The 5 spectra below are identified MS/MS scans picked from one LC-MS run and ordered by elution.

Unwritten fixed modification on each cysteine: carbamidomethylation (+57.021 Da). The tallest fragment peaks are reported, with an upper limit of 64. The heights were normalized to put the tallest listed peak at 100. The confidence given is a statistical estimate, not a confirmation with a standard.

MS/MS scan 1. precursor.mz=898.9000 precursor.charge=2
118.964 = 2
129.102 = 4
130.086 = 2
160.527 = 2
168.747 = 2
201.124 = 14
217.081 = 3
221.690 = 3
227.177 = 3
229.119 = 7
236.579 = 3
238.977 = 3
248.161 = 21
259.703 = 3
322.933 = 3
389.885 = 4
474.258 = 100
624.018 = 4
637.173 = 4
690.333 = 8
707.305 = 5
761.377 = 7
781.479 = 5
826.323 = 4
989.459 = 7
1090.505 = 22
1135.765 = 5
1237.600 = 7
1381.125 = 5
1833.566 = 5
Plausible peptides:
- DLDTDFTNNASQ[Deamidated]PETK (prob. 90%)
Interpreted peaks: 248.161 y2+, 474.258 y4+, 690.333 y6+, 761.377 y7+, 989.459 y9+, 1090.505 y10+, 229.119 b2+, 129.102 y1-H2O+, 130.086 y1-NH3+, 201.124 a2+, 217.081 internal DT

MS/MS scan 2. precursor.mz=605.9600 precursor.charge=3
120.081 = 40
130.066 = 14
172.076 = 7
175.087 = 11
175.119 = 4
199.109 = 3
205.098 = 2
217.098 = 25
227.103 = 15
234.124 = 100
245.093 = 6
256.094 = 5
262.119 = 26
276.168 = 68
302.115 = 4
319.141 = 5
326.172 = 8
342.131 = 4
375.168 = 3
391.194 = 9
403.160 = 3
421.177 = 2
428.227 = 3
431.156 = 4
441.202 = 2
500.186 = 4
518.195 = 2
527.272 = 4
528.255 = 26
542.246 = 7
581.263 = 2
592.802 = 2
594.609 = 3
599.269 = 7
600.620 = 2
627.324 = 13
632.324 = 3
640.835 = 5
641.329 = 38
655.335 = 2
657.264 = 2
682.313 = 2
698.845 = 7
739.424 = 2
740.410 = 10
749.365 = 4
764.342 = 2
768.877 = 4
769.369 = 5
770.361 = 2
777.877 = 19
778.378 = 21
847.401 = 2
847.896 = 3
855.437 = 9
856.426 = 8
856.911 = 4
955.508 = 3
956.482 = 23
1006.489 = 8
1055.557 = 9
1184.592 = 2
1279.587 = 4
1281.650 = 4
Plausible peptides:
- NFGTDPEVTDLVHN[Deamidated]TR (prob. 90%)
Interpreted peaks: 175.119 y1+, 276.168 y2+, 391.194 y3+, 528.255 y4+, 627.324 y5+, 740.410 y6+, 855.437 y7+, 956.482 y8+, 1055.557 y9+, 1184.592 y10+, 592.802 y10++, 1281.650 y11+, 641.329 y11++, 698.845 y12++, 749.365 y13++, 777.877 y14++, 262.119 b2+, 319.141 b3+, 632.324 y11-H2O++, 768.877 y14-H2O++, 769.369 y14-NH3++, 245.093 b2-NH3+, 302.115 b3-NH3+, 403.160 b4-NH3+, 518.195 b5-NH3+, 234.124 a2+, 199.109 internal PE-CO, 205.098 internal FG, 227.103 internal PE, 326.172 internal PEV, 342.131 internal DPE, 421.177 internal FGTD, 441.202 internal DPEV, 542.246 internal PEVTD, 655.335 internal PEVTDL, 120.081 Imm-F, 778.378 y14++ 13C

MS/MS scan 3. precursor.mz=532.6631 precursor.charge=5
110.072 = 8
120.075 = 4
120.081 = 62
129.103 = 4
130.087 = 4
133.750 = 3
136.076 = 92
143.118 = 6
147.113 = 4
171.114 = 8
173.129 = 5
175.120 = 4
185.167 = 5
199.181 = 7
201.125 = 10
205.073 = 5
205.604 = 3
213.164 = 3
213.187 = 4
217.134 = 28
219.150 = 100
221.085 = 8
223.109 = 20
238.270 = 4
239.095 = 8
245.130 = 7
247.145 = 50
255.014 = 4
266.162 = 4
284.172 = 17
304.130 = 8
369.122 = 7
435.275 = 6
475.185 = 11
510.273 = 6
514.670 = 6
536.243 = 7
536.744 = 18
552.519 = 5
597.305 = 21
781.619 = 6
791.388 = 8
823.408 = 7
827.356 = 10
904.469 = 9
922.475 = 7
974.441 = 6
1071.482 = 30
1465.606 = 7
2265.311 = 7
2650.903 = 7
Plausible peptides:
- FVLSGNLHGGSVVASYPFDDSPEHK (prob. 90%)
Interpreted peaks: 147.113 y1+, 284.172 y2+, 510.273 y4+, 597.305 y5+, 827.356 y7+, 1071.482 y9+, 536.243 y9++, 247.145 b2+, 129.103 y1-H2O+, 130.087 y1-NH3+, 266.162 y2-H2O+, 219.150 a2+, 143.118 internal VA-CO, 171.114 internal VA, 173.129 internal LS-CO, 201.125 internal LS, 217.134 internal PF-CO, 245.130 internal PF, 475.185 internal PFDD, 110.072 Imm-H, 120.081 Imm-F, 136.076 Imm-Y

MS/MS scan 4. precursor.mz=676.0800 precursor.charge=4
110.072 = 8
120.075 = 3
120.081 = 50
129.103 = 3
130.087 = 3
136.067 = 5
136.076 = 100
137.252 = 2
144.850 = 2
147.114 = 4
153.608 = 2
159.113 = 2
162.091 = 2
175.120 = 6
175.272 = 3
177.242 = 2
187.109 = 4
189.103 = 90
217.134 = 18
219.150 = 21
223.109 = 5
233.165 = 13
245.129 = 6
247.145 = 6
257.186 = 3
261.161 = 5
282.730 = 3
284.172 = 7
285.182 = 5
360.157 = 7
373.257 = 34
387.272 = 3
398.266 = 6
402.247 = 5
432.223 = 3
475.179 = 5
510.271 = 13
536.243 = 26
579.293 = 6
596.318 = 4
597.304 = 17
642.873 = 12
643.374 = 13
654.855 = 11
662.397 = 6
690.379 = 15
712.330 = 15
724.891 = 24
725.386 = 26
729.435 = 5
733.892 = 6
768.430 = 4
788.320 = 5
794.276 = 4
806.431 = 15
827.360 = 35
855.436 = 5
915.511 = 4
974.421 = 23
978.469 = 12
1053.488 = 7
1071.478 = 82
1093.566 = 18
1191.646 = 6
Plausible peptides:
- [Acetyl]-FVLSGNLHGGSVVASYPFDDSPEHK (prob. 90%)
Interpreted peaks: 147.114 y1+, 284.172 y2+, 510.271 y4+, 597.304 y5+, 712.330 y6+, 827.360 y7+, 974.421 y8+, 1071.478 y9+, 536.243 y9++, 129.103 y1-H2O+, 130.087 y1-NH3+, 579.293 y5-H2O+, 725.386 b15-H2O++, 855.436 b17-H2O++, 162.091 a1+, 261.161 a2+, 159.113 internal SV-CO, 187.109 internal SV, 217.134 internal PF-CO, 245.129 internal PF, 360.157 internal PFD, 110.072 Imm-H, 120.081 Imm-F, 136.076 Imm-Y

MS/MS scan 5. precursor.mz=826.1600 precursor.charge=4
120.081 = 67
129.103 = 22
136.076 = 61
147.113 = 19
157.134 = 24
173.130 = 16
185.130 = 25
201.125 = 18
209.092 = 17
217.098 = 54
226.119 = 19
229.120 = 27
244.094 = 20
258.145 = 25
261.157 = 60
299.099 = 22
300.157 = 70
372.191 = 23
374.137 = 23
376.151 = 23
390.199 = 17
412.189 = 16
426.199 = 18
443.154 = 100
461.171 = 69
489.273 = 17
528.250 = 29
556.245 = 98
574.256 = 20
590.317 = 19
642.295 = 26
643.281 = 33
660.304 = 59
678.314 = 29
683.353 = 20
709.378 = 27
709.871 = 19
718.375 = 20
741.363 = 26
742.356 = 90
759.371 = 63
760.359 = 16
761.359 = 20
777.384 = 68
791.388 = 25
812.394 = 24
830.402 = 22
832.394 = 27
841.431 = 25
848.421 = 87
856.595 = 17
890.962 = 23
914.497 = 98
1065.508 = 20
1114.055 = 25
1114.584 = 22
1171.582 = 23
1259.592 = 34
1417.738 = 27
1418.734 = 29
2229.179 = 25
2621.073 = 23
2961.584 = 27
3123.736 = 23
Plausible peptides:
- QDFSLSVALDGGSMLVTYPYDKPVQTVENK (prob. 90%)
Interpreted peaks: 147.113 y1+, 261.157 y2+, 390.199 y3+, 489.273 y4+, 590.317 y5+, 718.375 y6+, 914.497 y8+, 1417.738 y12+, 709.378 y12++, 841.431 y14++, 890.962 y15++, 244.094 b2+, 678.314 b6+, 777.384 b7+, 848.421 b8+, 129.103 y1-H2O+, 372.191 y3-H2O+, 374.137 b3-NH3+, 461.171 b4-NH3+, 574.256 b5-NH3+, 660.304 b6-H2O+, 759.371 b7-H2O+, 760.359 b7-NH3+, 830.402 b8-H2O+, 1259.592 b13-H2O+, 157.134 internal AL-CO, 173.130 internal SL-CO, 185.130 internal AL, 201.125 internal SL, 229.120 internal LD, 258.145 internal SVA, 300.157 internal ALD, 376.151 internal PYD, 120.081 Imm-F, 136.076 Imm-Y, 1418.734 y12+ 13C

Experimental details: Organism: Homo sapiens. Digestion of the proteins employed trypsin. Peptide fragmentation: HCD.